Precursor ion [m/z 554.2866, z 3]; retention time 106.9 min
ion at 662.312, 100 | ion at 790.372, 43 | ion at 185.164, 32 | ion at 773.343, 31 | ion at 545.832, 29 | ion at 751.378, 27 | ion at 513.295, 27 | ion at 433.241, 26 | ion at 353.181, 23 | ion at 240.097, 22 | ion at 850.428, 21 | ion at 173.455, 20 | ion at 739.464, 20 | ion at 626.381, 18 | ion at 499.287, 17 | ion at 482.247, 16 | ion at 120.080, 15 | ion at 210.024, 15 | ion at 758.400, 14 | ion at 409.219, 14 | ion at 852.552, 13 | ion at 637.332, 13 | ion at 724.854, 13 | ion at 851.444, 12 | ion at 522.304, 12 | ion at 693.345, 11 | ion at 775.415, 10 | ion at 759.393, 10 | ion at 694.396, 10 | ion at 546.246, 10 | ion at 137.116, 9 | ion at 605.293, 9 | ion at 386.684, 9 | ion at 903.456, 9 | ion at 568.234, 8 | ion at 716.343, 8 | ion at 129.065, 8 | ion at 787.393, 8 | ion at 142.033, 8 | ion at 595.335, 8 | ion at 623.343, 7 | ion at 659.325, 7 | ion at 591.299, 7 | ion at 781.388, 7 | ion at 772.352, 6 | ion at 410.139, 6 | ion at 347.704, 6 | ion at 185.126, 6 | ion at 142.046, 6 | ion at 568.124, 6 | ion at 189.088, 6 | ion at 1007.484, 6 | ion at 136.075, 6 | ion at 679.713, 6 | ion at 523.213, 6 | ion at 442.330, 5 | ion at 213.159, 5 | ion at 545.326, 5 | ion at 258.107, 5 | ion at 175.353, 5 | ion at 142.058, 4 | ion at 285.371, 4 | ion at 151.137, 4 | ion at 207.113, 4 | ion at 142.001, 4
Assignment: VIK(+8.01)DFM(+15.99)IQGGDFTR(+10.01)
P(correct): 0.99
Lower-ranked matches: n/a
Formula: C61[13C]12H115N13[15N]6O22S
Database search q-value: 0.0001
Protein match: Peptidyl-prolyl cis-trans isomerase B (PPIB, P23284)
Location: 96-109
Protein's organism: Homo sapiens
Stretches of unproven order: K3-M6, G10-D11, F12-T13
Assignments:
| m/z | ion |
|---|---|
| 185.13 | y1 +R(+10.01) |
| 433.24 | y3 +FT |
| 605.29 | y5 +GD |
| 662.31 | y6 +G |
| 790.37 | y7 +Q |
| 903.46 | y8 +I |
| 724.85 | y12^2 |
| 781.39 | y13^2 +I |
| 213.16 | b2 +VI |
| 758.40 | b6 |
| 772.35 | y7-18 |
| 773.34 | y7-17 |
| 386.68 | y7-18^2 |
| 716.34 | y12-17^2 |
| 694.40 | b6-64 |
| 185.16 | a2 |
| 410.14 | int DFM(+15.99) |
| 546.25 | int K(+8.01)DFM(+15.99) |
| 120.08 | immonium F |

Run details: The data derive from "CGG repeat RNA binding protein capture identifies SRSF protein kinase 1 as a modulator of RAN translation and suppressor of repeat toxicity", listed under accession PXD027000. The sample was taken from Homo sapiens. Sample conditions: strain: HEK293T; material: cells; extract: FLAG pull-down of PP7-tagged RNA. Proteins were proteolysed with trypsin. Setup: Orbitrap Fusion, HCD.